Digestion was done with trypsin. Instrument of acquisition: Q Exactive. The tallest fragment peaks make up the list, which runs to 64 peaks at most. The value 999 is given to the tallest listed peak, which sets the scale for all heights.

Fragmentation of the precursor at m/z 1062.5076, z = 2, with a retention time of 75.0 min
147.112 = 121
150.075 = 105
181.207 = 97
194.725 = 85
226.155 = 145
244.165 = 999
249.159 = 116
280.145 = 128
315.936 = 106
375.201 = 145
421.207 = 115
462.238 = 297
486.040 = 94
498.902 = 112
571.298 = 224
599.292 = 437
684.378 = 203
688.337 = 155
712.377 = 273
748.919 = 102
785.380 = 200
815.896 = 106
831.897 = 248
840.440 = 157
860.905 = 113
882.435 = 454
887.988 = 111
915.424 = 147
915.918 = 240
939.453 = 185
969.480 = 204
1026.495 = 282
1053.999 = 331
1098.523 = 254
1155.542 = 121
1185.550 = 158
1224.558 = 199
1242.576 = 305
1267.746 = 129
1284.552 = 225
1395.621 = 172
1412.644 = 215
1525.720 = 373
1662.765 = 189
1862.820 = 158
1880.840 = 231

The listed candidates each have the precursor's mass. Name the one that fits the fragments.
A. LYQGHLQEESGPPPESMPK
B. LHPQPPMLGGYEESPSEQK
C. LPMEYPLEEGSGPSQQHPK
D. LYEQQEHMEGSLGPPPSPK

Candidate A.

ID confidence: 99%
Labelled peaks: y2 at 244.17, y8 at 882.44, b5 at 599.29, y14 at 1525.72, p-17^2+ at 1054.00, b11 at 1242.58, b4 at 462.24, y10 at 1026.50, b6 at 712.38, b9 at 1098.52, b15^2+ at 831.90, y17-17^2+ at 915.92, b17 at 1880.84, y12 at 1284.55, a5 at 571.30, y13 at 1412.64, b8 at 969.48, a6 at 684.38, y7 at 785.38, b11-18 at 1224.56, b15 at 1662.77, y9 at 939.45, y13-17 at 1395.62, b17-18 at 1862.82, b10 at 1185.55, b7 at 840.44, y6 at 688.34, y17-18^2+ at 915.42, y2-18 at 226.16, y3 at 375.20, y1 at 147.11, y11 at 1155.54, a2 at 249.16, internal-PPPE at 421.21